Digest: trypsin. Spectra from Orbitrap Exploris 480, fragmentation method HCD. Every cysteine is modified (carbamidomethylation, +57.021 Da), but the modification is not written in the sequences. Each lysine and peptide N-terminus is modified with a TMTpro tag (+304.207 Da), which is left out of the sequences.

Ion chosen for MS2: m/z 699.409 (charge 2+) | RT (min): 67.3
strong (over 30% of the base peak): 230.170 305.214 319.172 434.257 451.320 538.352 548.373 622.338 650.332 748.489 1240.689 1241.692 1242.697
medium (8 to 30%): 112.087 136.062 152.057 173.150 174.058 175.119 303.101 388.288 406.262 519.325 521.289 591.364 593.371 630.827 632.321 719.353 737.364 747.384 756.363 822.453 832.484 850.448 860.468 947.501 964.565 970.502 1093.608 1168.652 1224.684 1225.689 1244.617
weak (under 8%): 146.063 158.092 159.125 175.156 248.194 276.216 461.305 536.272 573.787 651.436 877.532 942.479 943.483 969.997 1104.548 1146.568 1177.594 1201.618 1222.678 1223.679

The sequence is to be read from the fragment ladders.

The precursor sits at m/z 699.409 with charge 2+, so the neutral mass is 1396.803 Da.

The y series goes from the C-terminus, and its starting value is water plus a proton (19.018):
y1 451.320: +432.302 = K(+304.21)
y2 538.352: +87.032 = S
y3 651.436: +113.084 = L/I
y4 748.489: +97.053 = P
y5 877.532: +129.043 = E
y6 964.565: +87.033 = S
The whole peptide (MH+) lies 433.25 above the last y ion, matching E with the terminal +304.21

b ladder from the N-terminus, baseline proton = 1.007:
b1 434.257: +433.250 = E with the terminal +304.21
b2 521.289: +87.032 = S
b3 650.332: +129.043 = E
b4 747.384: +97.052 = P
b5 860.468: +113.084 = L/I
b6 947.501: +87.033 = S
From the last b ion to the whole peptide (MH+ - H2O): 432.30 = K(+304.21)

Match = ESEPLSK, mass (calc.) = 1396.806 Da. The masses do not tell L from I, so that choice is not read from the ladders.

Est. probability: 0.99
Fragment annotation: 451.320 is y1+; 538.352 is y2+; 651.436 is y3+; 748.489 is y4+; 877.532 is y5+; 964.565 is y6+; 434.257 is b1+; 521.289 is b2+; 650.332 is b3+; 747.384 is b4+; 860.468 is b5+; 947.501 is b6+; 632.321 is b3-H2O+; 406.262 is a1+; 622.338 is a3+; 305.214 is cleaved tag